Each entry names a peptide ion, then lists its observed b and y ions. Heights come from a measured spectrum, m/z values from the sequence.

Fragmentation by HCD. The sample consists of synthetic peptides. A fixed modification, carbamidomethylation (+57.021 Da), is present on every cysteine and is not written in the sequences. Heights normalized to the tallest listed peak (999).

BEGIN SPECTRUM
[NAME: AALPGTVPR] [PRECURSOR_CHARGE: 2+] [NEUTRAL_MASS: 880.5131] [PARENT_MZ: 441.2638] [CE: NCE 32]
Product m/z, Relative intensity, label
143.081, 111, b2
175.119, 40, y1
256.166, 29, b3
272.172, 82, y2
313.685, 772, y6^2
370.227, 16, y7^2
371.240, 35, y3
472.288, 99, y4
511.287, 42, b6
529.309, 407, y5
626.362, 999, y6
739.446, 31, y7
END SPECTRUM

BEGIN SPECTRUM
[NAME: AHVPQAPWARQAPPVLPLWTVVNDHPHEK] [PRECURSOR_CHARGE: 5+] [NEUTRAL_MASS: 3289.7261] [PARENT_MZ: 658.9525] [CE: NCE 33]
Product m/z, Relative intensity, label
147.113, 82, y1
209.103, 698, b2
267.145, 35, b5^2
276.155, 51, y2
302.664, 44, b6^2
308.172, 999, b3
324.167, 30, y5^2
351.190, 12, b7^2
413.214, 114, y3
414.888, 65, b11^3
438.567, 173, b12^3
438.702, 21, y7^2
444.230, 13, b8^2
470.918, 74, b13^3
488.236, 62, y8^2
492.253, 32, y12^3
503.269, 26, b14^3
510.267, 348, y4
524.604, 242, y13^3
533.283, 62, b5
537.770, 63, y9^2
562.298, 33, y14^3
588.294, 165, y10^2
604.320, 135, b6
606.337, 21, b17^3
621.828, 136, b11^2
647.326, 125, y5
657.347, 888, b12^2
660.023, 24, y17^3
681.333, 357, y11^2
701.373, 16, b7
705.873, 137, b13^2
737.875, 92, y12^2
754.399, 94, b14^2
762.353, 44, y6
786.402, 390, y13^2
803.934, 328, b15^2
842.944, 55, y14^2
860.476, 119, b16^2
876.396, 138, y7
958.489, 25, b9
975.464, 226, y8
1074.533, 93, y9
1175.580, 134, y10
1313.686, 62, b12
1361.660, 53, y11
END SPECTRUM

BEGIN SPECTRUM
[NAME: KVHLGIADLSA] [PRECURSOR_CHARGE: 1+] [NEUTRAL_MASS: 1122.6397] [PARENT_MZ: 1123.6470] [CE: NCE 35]
Product m/z, Relative intensity, label
177.087, 29, y2
228.171, 85, b2
365.230, 674, b3
476.235, 24, y5
478.314, 999, b4
535.335, 456, b5
589.319, 74, y6
646.341, 60, y7
648.419, 820, b6
719.456, 460, b7
759.425, 101, y8
834.483, 969, b8
896.484, 781, y9
947.567, 663, b9
995.552, 79, y10
1034.599, 269, b10
END SPECTRUM

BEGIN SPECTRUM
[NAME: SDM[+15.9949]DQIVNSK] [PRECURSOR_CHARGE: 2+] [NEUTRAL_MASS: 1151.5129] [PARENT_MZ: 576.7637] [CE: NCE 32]
Product m/z, Relative intensity, label
147.113, 168, y1
203.066, 221, b2
234.145, 469, y2
344.703, 6, y6^2
348.188, 999, y3
350.102, 229, b3
447.256, 907, y4
465.129, 157, b4
475.734, 174, y8^2
533.248, 28, y9^2
560.340, 609, y5
593.187, 164, b5
688.399, 271, y6
706.271, 103, b6
803.426, 562, y7
805.340, 26, b7
919.383, 6, b8
950.461, 122, y8
1065.488, 13, y9
END SPECTRUM

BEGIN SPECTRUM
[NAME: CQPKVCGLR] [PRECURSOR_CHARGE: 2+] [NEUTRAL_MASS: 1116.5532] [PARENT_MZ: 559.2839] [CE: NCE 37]
Product m/z, Relative intensity, label
175.119, 115, y1
289.096, 134, b2
345.224, 41, y3
415.239, 212, y7^2
505.255, 111, y4
604.324, 214, y5
732.419, 190, y6
829.471, 999, y7
END SPECTRUM

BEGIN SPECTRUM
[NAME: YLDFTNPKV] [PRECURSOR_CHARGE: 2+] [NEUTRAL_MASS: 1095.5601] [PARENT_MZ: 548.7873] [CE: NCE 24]
Product m/z, Relative intensity, label
118.086, 9, y1
246.181, 9, y2
277.155, 298, b2
343.234, 78, y3
392.182, 103, b3
457.277, 38, y4
467.256, 23, y8^2
490.248, 15, b8^2
539.250, 12, b4
558.325, 84, y5
640.298, 12, b5
705.393, 131, y6
754.341, 18, b6
820.420, 999, y7
851.393, 6, b7
933.504, 134, y8
979.488, 6, b8
END SPECTRUM